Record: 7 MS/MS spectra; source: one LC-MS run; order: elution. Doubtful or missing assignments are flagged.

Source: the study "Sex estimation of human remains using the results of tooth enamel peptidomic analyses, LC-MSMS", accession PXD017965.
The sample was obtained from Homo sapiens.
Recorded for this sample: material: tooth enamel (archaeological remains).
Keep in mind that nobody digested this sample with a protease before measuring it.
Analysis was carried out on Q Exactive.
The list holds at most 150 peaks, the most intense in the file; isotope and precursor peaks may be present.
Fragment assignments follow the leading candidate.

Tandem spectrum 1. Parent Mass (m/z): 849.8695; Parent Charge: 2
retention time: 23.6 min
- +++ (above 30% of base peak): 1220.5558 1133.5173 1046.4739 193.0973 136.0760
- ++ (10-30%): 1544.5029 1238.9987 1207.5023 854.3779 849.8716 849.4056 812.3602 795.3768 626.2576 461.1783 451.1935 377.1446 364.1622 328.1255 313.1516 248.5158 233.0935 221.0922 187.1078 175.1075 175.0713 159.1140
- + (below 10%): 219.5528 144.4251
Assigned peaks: y2 +VG at 175.11, y9 at 795.38, y12 +GGH at 1046.47, y13 +S at 1133.52, y14 +S at 1220.56, b2 +GY at 221.09, b19++ at 812.36, b6-H2O at 461.18, a2 at 193.10, precursor++ at 849.87, int SV-CO at 159.11, int SS at 175.07, int SV at 187.11, Imm-Y at 136.08
Rank 1: GYGGGSSSGGHKSSSSGSVG
Match probability: 0.90
Competing matches: none found
Mods: none | Backbone bonds with an ion: 7 of 19 | Source protein: Keratin, type I cytoskeletal 10 (KRT10, P13645)

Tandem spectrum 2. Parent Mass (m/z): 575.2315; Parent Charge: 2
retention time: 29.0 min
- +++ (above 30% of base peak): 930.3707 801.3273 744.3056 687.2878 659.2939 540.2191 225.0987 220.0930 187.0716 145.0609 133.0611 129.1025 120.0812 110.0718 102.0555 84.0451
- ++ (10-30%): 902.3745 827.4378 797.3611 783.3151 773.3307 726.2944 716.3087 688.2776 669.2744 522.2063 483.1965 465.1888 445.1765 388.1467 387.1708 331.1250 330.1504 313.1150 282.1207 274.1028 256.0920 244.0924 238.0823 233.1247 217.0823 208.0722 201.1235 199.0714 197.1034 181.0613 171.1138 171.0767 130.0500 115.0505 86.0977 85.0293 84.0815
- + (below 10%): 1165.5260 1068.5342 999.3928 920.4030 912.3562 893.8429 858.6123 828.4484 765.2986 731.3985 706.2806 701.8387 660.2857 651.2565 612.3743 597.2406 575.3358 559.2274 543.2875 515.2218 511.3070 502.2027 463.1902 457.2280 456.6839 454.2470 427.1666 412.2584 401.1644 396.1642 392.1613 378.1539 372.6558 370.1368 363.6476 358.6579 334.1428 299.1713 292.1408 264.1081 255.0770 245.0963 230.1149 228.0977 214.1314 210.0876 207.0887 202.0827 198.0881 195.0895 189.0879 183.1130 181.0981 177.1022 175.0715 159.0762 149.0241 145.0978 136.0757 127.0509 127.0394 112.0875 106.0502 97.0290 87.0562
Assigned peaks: y2 +GG at 133.06, y3 +S at 220.09, b2 +SH at 225.10, b3 +G at 282.12, b5 +GG at 396.16, b6 +S at 483.20, b7 +G at 540.22, b8 +F at 687.29, b9 +G at 744.31, b9++ at 372.66, b10 +G at 801.33, b10++ at 401.16, b11 +E at 930.37, y2-H2O at 115.05, y3-H2O at 202.08, y4-H2O at 331.13, y5-H2O at 388.15, b2-H2O at 207.09, b3-H2O at 264.11, b5-H2O at 378.15, b6-H2O at 465.19, b7-H2O at 522.21, b8-H2O at 669.27, b9-H2O at 726.29, b9-H2O++ at 363.65, b10-H2O at 783.32, b10-H2O++ at 392.16, b11-H2O at 912.36, b11-H2O++ at 456.68, b12-H2O at 999.39, a2 at 197.10, a8 at 659.29, a9 at 716.31, a10 at 773.33, a11 at 902.37, int GS-H2O at 127.05, int GS at 145.06, int GE-CO at 159.08, int GE at 187.07, int ES-CO at 189.09, int HG at 195.09, int ES-H2O at 199.07, int ES at 217.08, int GGE at 244.09, int GES-H2O at 256.09, int GES at 274.10, Imm-E-H2O at 84.05, Imm-E at 102.06, Imm-H at 110.07, Imm-F at 120.08, int GGE 13C at 245.10
Rank 1: SHGGGSGFGGESGG
Match probability: 0.99
Competing matches: none found
Mods: none | Backbone bonds with an ion: 10 of 13 | Source protein: Keratin, type I cytoskeletal 9 (KRT9, P35527)

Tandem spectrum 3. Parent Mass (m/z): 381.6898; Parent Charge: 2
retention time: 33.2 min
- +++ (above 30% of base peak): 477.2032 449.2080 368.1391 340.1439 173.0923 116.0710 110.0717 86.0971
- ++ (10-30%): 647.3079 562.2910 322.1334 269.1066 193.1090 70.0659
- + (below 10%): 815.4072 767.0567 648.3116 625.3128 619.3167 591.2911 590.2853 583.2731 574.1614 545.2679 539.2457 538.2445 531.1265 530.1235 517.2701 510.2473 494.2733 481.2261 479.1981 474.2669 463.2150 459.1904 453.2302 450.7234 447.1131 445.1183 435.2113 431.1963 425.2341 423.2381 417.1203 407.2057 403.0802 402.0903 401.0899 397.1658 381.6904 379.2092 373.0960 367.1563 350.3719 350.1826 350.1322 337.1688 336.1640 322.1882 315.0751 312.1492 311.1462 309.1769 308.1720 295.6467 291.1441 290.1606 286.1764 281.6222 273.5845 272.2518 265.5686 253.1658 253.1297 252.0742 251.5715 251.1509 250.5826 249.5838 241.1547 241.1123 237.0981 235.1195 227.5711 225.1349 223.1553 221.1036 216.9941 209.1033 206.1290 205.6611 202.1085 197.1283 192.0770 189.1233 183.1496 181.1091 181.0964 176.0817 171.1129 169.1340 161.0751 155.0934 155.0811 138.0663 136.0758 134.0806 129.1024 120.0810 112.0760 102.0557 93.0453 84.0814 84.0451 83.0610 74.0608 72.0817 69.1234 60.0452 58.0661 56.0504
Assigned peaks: no ion series assigned
Rank 1: unassigned

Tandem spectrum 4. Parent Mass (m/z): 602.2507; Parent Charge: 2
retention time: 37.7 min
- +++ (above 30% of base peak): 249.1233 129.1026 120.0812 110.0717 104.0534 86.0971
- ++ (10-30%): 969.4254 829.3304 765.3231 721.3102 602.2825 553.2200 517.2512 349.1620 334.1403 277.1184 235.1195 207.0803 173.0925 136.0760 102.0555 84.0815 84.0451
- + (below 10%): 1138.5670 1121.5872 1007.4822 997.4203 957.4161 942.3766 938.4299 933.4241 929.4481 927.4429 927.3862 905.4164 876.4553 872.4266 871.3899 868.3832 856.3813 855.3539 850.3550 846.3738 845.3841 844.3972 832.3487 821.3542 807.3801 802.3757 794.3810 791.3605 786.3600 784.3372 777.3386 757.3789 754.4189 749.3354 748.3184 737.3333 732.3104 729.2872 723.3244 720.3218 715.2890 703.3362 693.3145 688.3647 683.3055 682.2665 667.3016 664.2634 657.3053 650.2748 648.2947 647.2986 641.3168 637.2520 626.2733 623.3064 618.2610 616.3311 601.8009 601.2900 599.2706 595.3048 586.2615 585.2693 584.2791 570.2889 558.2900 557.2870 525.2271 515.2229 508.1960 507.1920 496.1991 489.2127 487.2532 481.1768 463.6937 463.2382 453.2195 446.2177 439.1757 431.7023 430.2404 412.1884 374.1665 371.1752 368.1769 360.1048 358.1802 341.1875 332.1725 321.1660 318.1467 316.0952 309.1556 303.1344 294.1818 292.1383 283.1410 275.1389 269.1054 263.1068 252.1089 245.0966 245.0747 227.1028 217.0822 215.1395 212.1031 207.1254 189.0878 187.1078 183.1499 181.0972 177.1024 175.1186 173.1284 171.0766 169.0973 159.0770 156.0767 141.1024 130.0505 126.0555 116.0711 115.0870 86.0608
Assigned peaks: y2 +MG at 207.08, y5 +NPA at 489.21, y6 +H at 626.27, y7 +P at 723.32, y9 +GM[+15.9949] at 927.39, b2 +FE at 277.12, b3 +G at 334.14, b4 +M[+15.9949] at 481.18, b6 +PH at 715.29, b7 +N at 829.33, b8++ +P at 463.69, b9 +A at 997.42, b9-CH4SO at 933.42, a2 at 249.12, a9 at 969.43, int NPA at 283.14, int PHN at 349.16, int GM[+15.9949]PH at 439.18, int PHNP at 446.22, int M[+15.9949]PHN at 496.20, int PHNPA at 517.25, int PHNPAM at 648.29, Imm-E-H2O at 84.05, Imm-E at 102.06, Imm-M at 104.05, Imm-H at 110.07, Imm-F at 120.08
Rank 1: FEGM[+15.9949]PHNPAMG
Match probability: 0.90
Competing matches: none found
Mods: oxidation on M4 | Backbone bonds with an ion: 8 of 10 | Source protein: Ameloblastin (AMBN, Q9NP70)

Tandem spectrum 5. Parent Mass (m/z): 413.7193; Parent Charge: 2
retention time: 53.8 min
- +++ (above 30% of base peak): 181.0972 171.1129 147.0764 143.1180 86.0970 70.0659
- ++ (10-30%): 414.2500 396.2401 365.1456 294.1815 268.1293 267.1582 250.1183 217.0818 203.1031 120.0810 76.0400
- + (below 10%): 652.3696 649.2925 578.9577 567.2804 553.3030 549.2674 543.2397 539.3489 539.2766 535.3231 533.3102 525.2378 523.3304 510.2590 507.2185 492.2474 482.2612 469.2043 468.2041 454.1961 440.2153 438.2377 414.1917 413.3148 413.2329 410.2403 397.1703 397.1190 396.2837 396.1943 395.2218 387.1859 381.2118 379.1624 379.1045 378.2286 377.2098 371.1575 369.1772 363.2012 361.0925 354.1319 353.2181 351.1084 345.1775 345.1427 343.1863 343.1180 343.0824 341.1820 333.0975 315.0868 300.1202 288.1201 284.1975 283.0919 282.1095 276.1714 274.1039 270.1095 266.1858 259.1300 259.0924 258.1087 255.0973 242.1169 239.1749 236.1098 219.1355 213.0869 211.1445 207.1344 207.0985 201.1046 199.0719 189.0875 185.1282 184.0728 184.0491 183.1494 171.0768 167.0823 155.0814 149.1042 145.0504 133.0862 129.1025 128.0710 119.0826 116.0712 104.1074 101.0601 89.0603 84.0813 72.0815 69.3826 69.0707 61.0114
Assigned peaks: no ion series assigned
Rank 1: none found

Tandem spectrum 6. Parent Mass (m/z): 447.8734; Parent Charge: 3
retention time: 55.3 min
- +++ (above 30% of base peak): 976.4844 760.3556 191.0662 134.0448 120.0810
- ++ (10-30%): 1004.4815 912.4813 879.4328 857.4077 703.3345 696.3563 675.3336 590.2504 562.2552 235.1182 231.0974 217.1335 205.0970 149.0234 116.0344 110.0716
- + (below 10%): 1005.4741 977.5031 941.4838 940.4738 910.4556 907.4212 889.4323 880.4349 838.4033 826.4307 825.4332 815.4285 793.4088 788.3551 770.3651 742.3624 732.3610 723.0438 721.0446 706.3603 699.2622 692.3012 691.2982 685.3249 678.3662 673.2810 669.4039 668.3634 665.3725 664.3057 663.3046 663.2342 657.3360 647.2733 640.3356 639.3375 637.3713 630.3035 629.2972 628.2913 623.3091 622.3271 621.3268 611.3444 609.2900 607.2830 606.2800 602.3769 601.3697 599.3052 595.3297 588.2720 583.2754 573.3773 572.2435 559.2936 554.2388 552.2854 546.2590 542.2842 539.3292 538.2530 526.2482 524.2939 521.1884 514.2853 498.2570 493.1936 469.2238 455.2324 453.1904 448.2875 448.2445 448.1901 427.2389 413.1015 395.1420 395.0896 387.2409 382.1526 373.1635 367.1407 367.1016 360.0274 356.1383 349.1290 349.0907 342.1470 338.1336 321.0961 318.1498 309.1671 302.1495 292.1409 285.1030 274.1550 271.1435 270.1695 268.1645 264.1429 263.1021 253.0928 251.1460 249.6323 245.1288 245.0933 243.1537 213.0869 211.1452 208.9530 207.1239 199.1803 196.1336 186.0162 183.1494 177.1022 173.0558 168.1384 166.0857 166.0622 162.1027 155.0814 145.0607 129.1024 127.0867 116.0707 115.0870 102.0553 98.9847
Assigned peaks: no ion series assigned
Rank 1: unknown

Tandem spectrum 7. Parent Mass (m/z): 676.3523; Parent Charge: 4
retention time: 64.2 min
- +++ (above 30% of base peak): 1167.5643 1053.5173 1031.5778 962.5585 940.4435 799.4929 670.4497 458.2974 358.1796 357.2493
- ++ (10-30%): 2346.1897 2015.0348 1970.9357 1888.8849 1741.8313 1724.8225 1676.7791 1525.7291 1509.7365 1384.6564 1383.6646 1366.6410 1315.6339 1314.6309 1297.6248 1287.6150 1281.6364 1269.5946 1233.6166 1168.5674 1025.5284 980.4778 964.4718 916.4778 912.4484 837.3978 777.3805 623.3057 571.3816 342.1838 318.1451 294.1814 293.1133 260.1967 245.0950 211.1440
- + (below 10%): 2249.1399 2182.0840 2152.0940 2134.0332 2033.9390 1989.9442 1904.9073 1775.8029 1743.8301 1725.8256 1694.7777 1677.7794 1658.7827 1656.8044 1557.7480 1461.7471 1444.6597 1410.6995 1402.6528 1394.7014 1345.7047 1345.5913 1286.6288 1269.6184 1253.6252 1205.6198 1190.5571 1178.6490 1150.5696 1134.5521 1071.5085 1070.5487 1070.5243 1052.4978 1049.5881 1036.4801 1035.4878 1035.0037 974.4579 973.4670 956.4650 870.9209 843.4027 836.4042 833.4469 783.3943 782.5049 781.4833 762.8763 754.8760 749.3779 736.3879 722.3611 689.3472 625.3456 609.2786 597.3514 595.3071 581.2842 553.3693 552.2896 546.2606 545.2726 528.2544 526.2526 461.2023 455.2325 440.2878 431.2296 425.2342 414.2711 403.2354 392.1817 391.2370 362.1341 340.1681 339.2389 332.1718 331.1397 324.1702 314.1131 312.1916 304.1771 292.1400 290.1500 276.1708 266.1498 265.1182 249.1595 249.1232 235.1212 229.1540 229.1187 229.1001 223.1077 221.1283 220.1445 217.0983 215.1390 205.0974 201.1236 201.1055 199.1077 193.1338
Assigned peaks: no ion series assigned
Rank 1: no confident match